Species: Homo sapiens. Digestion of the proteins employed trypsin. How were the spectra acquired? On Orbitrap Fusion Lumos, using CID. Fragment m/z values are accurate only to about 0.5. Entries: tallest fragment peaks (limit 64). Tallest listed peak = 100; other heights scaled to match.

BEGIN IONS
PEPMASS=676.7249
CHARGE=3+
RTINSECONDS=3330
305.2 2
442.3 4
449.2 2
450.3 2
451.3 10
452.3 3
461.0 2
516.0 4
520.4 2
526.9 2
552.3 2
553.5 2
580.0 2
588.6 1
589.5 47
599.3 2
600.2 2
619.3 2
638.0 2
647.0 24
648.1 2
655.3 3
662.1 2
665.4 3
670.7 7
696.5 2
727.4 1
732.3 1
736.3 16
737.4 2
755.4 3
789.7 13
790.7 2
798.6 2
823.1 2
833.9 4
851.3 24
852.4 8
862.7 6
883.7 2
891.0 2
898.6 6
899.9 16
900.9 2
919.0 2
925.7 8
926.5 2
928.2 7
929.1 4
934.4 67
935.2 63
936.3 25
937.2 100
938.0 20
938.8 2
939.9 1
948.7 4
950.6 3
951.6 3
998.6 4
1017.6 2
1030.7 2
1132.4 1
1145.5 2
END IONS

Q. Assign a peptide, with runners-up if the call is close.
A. [+304.2071]-GSATDDFFK[+304.2071]K[+304.2071], very strong, 99%

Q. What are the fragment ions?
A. 451.3 (y1), 442.3 (y2++), 516.0 (y3++), 589.5 (y4++), 647.0 (y5++), 833.9 (y9++), 520.4 (b3), 736.3 (b5), 851.3 (b6), 998.6 (b7), 1145.5 (b8), 789.7 (b9++), 452.3 (y1 M+1), 737.4 (b5 M+1), 852.4 (b6 M+1)